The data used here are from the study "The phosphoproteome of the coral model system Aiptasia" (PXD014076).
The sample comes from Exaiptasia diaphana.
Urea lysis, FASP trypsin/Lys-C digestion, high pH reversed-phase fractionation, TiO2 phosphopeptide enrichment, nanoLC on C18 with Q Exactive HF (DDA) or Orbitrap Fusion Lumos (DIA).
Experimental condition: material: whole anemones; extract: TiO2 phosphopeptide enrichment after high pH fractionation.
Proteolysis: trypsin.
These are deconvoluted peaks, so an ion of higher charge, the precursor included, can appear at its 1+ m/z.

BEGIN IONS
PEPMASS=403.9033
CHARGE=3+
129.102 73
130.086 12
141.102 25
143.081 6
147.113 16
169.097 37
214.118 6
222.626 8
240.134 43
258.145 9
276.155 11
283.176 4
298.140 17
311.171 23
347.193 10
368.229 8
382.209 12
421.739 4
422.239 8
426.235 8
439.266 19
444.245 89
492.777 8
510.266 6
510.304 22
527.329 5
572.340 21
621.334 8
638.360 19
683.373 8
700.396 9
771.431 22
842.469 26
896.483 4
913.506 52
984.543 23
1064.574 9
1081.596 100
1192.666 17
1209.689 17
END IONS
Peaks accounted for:
- 129.102: y_1-H2O
- 130.086: y_1-NH3
- 141.102: int PA-CO
- 143.081: int AA
- 147.113: y_1
- 169.097: int PA
- 214.118: int AAA
- 222.626: y_4++
- 240.134: int PAA
- 258.145: y_2-H2O
- 276.155: y_2
- 298.140: int PAE
- 311.171: b_7-NH3++
- 347.193: y_3
- 368.229: b_4
- 382.209: int PAAAA
- 421.739: y_8++
- 422.239: b_5-NH3
- 426.235: y_4-H2O
- 439.266: b_5
- 444.245: y_4
- 492.777: y_10++
- 510.266: int PAAAAQ
- 510.304: b_6
- 572.340: y_5
- 621.334: b_7-NH3
- 638.360: b_7
- 683.373: y_6-NH3
- 700.396: y_6
- 771.431: y_7
- 842.469: y_8
- 896.483: y_9-NH3
- 913.506: y_9
- 984.543: y_10
- 1064.574: y_11-NH3
- 1081.596: y_11
- 1209.689: p
Interpretation: KPAAAAQKPAEK - 0.99
Modifications: none | Share of listed intensity explained: 97% | Precursor neutral mass: 1208.688 Da | Order taken from the database: none